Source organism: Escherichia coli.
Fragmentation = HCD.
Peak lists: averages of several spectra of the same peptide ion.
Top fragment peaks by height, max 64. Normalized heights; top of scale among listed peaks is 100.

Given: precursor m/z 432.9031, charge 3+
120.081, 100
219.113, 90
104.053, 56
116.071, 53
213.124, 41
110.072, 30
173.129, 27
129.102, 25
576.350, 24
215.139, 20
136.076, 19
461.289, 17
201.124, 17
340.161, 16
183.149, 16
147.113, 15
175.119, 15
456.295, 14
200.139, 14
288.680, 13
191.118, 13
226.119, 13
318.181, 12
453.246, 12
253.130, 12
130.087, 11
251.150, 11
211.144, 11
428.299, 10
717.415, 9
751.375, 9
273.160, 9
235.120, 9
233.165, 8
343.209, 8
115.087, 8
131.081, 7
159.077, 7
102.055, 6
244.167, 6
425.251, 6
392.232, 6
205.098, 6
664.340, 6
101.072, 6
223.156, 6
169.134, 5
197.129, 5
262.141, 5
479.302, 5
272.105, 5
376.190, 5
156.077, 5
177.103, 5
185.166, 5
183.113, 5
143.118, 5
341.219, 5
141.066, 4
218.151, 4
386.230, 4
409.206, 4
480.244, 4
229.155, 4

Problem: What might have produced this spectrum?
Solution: {"RVSLPTYAFDK": "99%"}

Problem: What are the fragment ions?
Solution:
147.113: y1
262.141: y2
409.206: y3
480.244: y4
343.209: b3
456.295: b4
129.102: y1-H2O
130.087: y1-NH3
120.081: b2-NH3++
428.299: a4
136.076: immonium Y

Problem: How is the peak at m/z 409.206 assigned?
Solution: m/z 409.206 is assigned as y3, that is, the last 3 residues (FDK), charge 1+.

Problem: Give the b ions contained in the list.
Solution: b3 and b4.